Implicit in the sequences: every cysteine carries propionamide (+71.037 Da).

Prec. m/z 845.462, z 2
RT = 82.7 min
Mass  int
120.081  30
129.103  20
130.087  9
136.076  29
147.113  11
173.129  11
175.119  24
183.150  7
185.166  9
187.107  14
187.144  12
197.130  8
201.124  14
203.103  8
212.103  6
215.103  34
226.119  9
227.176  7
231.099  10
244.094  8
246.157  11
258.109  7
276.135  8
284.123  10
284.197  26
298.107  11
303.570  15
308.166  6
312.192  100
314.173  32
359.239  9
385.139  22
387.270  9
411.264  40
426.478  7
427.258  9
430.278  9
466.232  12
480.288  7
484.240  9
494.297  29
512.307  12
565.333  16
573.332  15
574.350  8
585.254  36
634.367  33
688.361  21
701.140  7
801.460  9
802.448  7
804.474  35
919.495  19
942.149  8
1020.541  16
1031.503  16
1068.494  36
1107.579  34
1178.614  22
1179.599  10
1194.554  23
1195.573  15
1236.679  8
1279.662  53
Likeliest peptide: (fo)-VALVTASTDGIGFAIAR
Probability: 0.90
PTMs: formylation on the N-terminus
Chemical formula: C75H124N20O24
Cleavages seen: 12 of 16
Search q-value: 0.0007
Protein: Dehydrogenase/reductase SDR family member 4 (DHRS4, Q8SPU8)
Position in protein: 35-51
Organism: Bos taurus
Precursor neutral mass: 1688.909 Da
Labelled peaks:
immonium F: 120.081
internal-VT-CO: 173.129
y1: 175.119
internal-VT: 201.124
y2: 246.157
internal-GFA: 276.135
a3: 284.197
b3: 312.192
y3: 359.239
b4: 411.264
y4: 430.278
b5-H2O: 494.297
b5: 512.307
b6-H2O: 565.333
y6: 634.367
y8: 804.474
y9: 919.495
y10: 1020.541
y11: 1107.579
y12: 1178.614
y13: 1279.662

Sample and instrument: This one is from Bos taurus. Sample details: strain: German Holstein; material: kidney cortex and medulla; medium: total mixed ration, 15% crude protein. Peptides were produced with trypsin as the protease. Spectrometer: Q Exactive HF.